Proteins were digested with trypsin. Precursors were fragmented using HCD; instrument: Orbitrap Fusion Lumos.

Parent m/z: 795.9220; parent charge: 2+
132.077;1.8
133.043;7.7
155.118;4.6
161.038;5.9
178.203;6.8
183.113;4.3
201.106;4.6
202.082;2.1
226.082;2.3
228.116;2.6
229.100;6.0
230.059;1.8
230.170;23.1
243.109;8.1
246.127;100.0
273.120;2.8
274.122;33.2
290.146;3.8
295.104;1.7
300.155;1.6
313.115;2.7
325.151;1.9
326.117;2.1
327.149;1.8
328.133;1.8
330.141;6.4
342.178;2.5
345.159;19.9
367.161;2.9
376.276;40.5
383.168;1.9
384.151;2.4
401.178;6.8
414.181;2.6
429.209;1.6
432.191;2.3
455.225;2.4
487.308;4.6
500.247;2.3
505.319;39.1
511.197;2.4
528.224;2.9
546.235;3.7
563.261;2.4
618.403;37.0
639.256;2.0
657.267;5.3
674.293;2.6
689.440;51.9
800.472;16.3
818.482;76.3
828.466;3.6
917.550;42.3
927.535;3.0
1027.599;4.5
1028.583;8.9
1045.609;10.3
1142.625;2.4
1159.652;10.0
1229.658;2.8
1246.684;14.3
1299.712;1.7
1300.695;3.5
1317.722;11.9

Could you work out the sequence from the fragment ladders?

Precursor: m/z 795.9220; charge: 2+; neutral mass: 1589.829 Da.

Take water plus a proton (19.018) as the start and read the y series from the C-terminus:
y1 376.276: +357.258 = K(+229.16)
y2 505.319: +129.043 = E
y3 618.403: +113.084 = L/I
y4 689.440: +71.037 = A
y5 818.482: +129.042 = E
y6 917.550: +99.068 = V
y7 1045.609: +128.059 = Q
y8 1159.652: +114.043 = N
y9 1246.684: +87.032 = S
y10 1317.722: +71.038 = A
The whole peptide (MH+) lies 273.11 above the last y ion, matching a gap that fits C(+57.02) + L/I, or S + W (order open)

From a start of one proton (1.007), the b ions read from the N-terminal end:
b2 274.122: +273.115 = a gap that fits C(+57.02) + L/I, or S + W (order open)
b3 345.159: +71.037 = A
b4 432.191: +87.032 = S
b5 546.235: +114.044 = N
b6 674.293: +128.058 = Q

The steps fix {273.115}ASNQVEALEK[+229.1629], where a mass stands for residues that they leave open. L is written for L/I.

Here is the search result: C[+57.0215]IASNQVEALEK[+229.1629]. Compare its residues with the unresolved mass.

- C[+57.0215]I: calculated 273.115, observed 273.115
Whole peptide: calculated 1589.829 Da, measured 1589.829.

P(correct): 99%
What each peak is: y1 376.276, y2 505.319, y3 618.403, y4 689.440, y5 818.482, y6 917.550, y7 1045.609, y8 1159.652, y9 1246.684, y10 1317.722, b2 274.122, b3 345.159, b4 432.191, b5 546.235, b6 674.293, y2-H2O 487.308, y5-H2O 800.472, y7-H2O 1027.599, y7-NH3 1028.583, y8-NH3 1142.625, y9-NH3 1229.658, y10-H2O 1299.712, y10-NH3 1300.695, b3-H2O 327.149, b4-H2O 414.181, b5-H2O 528.224, b6-NH3 657.267, a1 133.043, a2 246.127, int SN 202.082, int NQ 243.109, int ASN 273.120, int VEA 300.155, int SNQ 330.141, int NQV 342.178, int ASNQ 401.178, int SNQV 429.209, intact tag 230.170